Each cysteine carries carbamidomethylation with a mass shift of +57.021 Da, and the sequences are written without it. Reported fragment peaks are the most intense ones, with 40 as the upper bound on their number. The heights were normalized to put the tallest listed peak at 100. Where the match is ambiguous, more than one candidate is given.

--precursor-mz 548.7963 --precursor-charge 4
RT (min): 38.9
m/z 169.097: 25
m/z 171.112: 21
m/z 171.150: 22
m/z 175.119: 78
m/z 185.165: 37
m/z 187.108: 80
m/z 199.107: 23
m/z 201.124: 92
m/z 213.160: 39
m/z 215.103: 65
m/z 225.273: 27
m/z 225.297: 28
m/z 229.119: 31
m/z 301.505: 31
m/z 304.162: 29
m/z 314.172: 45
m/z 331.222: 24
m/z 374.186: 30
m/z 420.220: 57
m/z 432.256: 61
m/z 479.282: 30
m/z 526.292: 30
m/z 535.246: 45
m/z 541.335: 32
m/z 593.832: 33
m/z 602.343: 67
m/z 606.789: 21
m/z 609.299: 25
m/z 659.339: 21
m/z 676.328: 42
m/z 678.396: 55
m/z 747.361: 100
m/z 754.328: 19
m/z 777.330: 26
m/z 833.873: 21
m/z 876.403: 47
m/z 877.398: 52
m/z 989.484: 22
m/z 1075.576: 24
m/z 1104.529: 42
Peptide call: KGELIHPTVIDIEAEDKER (99%)
PTMs: none
Chemical formula: C95H158N26O33
Precursor mass error: +3.5 ppm
Matched intensity: 60%
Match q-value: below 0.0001
Neutral mass: 2191.156 Da
Identified fragments:
y1+	175.119
y2+	304.162
y3+	432.256
y5+	676.328
y6+	747.361
y6++	374.186
y7+	876.403
y8+	989.484
y9+	1104.529
y10++	609.299
b5+	541.335
b6+	678.396
b11++	602.343
b2-NH3+	169.097
b9-H2O++	479.282
b11-NH3++	593.832
int. PT-CO	171.112
int. VI-CO	185.165
int. PT	199.107
int. TV	201.124
int. VI	213.160
int. ID	229.119
Likely interfering peptide: VDVVLLSHDEHADNLDTSGR (4+, m/z 548.77): b2+ 215.103, b3+ 314.172, y4+ 420.220, y5+ 535.246, y8+ 877.398

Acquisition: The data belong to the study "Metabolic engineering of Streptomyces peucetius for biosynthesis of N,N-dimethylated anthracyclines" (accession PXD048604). The sample originates from Streptomyces peucetius subsp. caesius. Proteins were cut into peptides with trypsin. Acquired on Q Exactive HF with HCD.